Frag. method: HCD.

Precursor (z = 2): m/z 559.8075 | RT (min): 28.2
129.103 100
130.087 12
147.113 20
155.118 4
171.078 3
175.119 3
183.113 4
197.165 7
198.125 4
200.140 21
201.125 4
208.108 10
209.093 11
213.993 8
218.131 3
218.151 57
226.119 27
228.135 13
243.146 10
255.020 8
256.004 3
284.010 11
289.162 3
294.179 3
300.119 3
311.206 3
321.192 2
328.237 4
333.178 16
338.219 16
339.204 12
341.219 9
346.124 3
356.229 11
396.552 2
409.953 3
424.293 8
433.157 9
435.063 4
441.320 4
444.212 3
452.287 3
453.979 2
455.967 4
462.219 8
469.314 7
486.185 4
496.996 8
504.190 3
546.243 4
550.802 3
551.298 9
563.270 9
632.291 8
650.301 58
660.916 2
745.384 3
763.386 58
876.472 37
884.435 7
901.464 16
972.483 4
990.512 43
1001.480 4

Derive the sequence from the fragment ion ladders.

Charge 2+ and m/z 559.8075 put the neutral mass of the precursor at 1117.600 Da.

We read the y series from the C-terminus, starting from water plus a proton (19.018):
y1 147.113: +128.095 = K
y2 218.151: +71.038 = A
y3 333.178: +115.027 = D
y4 462.219: +129.041 = E
y5 563.270: +101.051 = T
y6 650.301: +87.031 = S
y7 763.386: +113.085 = L/I
y8 876.472: +113.086 = L/I
y9 990.512: +114.040 = N
From the end of the y ladder to the whole peptide (MH+): 128.10 = K

b series read N-terminus first; origin at a proton (1.007):
b2 243.146: +242.139 = possibly E + L/I, or K + N
b3 356.229: +113.083 = L/I
b4 469.314: +113.085 = L/I
b? 901.464: +432.150 = a stretch of undetermined residues
Last b ion to MH+ minus water: 199.13 = possibly A + K

This spectrum was matched to KNIISTEDAK, which has a computed mass of 1117.598 Da. Note that the steps do not separate L from I.

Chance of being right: 99%
Fragment matches: y1-H2O 129.10 | y1-NH3 130.09 | y1 147.11 | y2-H2O 200.14 | y2-NH3 201.13 | y2 218.15 | b2-NH3 226.12 | NI internal 228.14 | b2 243.15 | a3 328.24 | y3 333.18 | b3-H2O 338.22 | b3-NH3 339.20 | NII internal 341.22 | TED internal 346.12 | b3 356.23 | STED internal 433.16 | a4 441.32 | y4-H2O 444.21 | b4-NH3 452.29 | y4 462.22 | b4 469.31 | y5-NH3 546.24 | precursor-H2O^2+ 550.80 | precursor-NH3^2+ 551.30 | y5 563.27 | y6-H2O 632.29 | y6 650.30 | y7 763.39 | y8 876.47 | b8-NH3 884.44 | b8 901.46 | y9 990.51